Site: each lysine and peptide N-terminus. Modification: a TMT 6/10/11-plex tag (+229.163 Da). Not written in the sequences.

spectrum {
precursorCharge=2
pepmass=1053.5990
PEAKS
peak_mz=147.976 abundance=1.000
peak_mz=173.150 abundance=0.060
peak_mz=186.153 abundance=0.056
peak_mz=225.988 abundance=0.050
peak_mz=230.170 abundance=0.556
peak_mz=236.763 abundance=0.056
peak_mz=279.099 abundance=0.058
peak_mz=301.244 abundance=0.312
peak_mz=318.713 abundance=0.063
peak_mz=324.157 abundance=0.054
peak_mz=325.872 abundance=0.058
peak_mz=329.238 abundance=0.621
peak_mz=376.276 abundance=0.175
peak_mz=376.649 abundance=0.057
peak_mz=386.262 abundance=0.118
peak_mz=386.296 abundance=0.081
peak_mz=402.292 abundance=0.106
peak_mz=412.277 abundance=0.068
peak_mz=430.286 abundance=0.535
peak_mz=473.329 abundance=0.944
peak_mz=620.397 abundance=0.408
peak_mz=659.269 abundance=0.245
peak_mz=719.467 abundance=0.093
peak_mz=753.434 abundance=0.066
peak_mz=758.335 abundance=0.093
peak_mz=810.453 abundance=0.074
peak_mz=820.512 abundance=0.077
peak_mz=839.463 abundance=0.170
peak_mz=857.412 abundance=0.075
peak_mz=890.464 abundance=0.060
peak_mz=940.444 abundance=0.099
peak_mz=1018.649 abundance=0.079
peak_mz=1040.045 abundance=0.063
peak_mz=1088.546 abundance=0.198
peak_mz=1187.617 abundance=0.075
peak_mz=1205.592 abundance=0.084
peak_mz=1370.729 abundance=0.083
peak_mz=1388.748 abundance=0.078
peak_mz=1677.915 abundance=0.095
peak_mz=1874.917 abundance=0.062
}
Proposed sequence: VTPPEGYDVVTVFPK [firm]
Elemental formula: C94[13C]8H158N18[15N]2O27 | Matched intensity: 65% | Bonds covered: 11 of 14 | Measured neutral mass: 2105.183 Da
Interpreted peaks: y2 (473.33), b1 (329.24), cleaved tag (230.17), b2 (430.29), y3 (620.40), a1 (301.24), int(PPEGYD) (659.27), b8 (1088.55), y1 (376.28), a2 (402.29), y4 (719.47), y7 (1018.65), y5 (820.51), b9 (1187.62), b6 (810.45), b2-H2O (412.28), b5 (753.43), int(YD) (279.10), int(PPE) (324.16)

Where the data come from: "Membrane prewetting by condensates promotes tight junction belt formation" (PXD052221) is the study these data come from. The sample originates from Canis lupus familiaris. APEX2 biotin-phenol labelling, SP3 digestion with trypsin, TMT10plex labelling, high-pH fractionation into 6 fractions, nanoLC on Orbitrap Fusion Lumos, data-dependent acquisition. The sample: strain: MDCK-II. Digestion of the proteins employed trypsin. Instrument | Orbitrap Fusion Lumos.